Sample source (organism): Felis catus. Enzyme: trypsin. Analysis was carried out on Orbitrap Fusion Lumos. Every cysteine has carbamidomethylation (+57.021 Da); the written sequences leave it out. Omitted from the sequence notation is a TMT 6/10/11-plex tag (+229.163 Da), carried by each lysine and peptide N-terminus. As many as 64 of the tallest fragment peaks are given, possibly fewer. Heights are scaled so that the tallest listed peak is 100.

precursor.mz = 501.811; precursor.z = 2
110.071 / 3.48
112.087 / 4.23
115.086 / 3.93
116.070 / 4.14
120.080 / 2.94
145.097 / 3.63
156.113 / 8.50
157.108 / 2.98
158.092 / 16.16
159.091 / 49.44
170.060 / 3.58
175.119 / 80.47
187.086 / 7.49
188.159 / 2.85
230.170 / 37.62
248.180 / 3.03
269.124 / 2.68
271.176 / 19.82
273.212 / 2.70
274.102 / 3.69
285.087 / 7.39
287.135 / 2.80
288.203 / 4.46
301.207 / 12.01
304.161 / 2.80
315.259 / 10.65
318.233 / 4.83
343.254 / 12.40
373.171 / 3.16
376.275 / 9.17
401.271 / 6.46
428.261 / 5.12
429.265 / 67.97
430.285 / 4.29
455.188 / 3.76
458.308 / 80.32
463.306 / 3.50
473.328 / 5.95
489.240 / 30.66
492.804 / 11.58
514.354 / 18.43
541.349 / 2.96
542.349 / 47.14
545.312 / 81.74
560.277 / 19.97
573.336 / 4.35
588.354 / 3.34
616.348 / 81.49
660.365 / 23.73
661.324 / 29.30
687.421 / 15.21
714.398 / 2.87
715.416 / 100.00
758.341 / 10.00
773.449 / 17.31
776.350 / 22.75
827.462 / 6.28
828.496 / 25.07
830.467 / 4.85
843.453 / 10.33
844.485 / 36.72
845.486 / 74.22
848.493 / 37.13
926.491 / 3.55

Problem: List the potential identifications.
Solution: LSDAVLR (prob. 0.98)

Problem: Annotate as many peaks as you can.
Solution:
  112.087 R-NH3 immonium
  157.108 y1-H2O
  158.092 y1-NH3
  175.119 y1
  230.170 tag ion
  271.176 y2-NH3
  274.102 internal SDA
  288.203 y2
  315.259 a1
  343.254 b1
  373.171 internal SDAV
  430.285 b2
  458.308 y4
  492.804 p-H2O²⁺
  545.312 b3
  573.336 y5
  588.354 a4
  616.348 b4
  660.365 y6
  687.421 a5
  715.416 b5
  828.496 b6

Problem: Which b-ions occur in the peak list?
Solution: b1, b2, b3, b4, b5 and b6.